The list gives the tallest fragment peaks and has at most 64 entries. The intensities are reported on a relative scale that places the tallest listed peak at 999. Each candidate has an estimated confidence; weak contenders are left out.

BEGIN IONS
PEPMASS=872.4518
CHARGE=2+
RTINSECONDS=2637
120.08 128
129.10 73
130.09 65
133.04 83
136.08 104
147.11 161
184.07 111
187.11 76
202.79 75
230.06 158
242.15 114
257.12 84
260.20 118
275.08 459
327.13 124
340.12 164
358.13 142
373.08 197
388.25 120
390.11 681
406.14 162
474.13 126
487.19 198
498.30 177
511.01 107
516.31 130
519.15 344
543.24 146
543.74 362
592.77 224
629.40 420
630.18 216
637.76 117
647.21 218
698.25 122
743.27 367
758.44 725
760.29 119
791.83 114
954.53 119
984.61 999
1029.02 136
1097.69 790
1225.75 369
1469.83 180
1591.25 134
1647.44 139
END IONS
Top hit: C[Carbamidomethyl]NDEQLLLELQQIK (99%)
Modifications: carbamidomethylation on C1
Chemical formula: C74H126N20O26S
Precursor error: +1.0 ppm
From protein: E3 ubiquitin-protein ligase HUWE1 (HUWE1, Q7Z6Z7)
Residues: 29-42
Fragment matches:
129.10,y1-H2O
130.09,y1-NH3
133.04,a1
147.11,y1
242.15,int(QL)
257.12,int(QQ)
260.20,y2
275.08,b2
373.08,b3-NH3
388.25,y3
390.11,b3
498.30,y4-H2O
516.31,y4
519.15,b4
629.40,y5
630.18,b5-NH3
647.21,b5
743.27,b6-NH3
758.44,y6
760.29,b6
984.61,y8
1097.69,y9
1225.75,y10
1469.83,y12

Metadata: The specimen is from Homo sapiens. Recorded for this sample: run type: fraction series; strain: Hep3B; material: cells; health: hepatocellular carcinoma; method: Q Exactive, data-dependent LC-MS/MS; fraction: fraction 2. Fragmentation mode: HCD.